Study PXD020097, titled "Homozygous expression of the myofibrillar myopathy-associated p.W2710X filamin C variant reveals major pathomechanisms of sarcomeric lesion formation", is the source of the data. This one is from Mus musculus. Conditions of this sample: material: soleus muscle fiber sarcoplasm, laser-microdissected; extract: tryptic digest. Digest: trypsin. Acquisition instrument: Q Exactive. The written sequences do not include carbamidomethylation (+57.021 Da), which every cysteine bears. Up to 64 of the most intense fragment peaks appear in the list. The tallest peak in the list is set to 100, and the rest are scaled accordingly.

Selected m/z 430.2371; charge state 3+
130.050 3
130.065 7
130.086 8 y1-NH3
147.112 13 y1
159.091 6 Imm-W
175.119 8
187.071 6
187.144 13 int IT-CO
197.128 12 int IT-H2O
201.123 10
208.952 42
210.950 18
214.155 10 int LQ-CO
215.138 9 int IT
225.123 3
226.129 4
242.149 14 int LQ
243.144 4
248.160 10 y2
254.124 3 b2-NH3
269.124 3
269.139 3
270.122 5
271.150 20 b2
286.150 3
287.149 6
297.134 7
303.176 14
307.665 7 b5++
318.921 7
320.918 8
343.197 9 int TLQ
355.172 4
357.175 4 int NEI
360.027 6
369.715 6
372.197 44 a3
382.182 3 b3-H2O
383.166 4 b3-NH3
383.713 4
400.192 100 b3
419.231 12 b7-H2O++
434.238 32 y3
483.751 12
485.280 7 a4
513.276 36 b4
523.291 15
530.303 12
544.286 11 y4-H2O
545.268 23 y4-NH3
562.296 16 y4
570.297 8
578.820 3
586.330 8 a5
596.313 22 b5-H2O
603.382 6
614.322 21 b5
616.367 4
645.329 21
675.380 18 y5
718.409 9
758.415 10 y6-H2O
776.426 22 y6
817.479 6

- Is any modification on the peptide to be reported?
  No, there is none to report.

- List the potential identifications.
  {"RNEITLQWTK": "near certain, 99%"}

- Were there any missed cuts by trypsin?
  It contains 1, located after R1.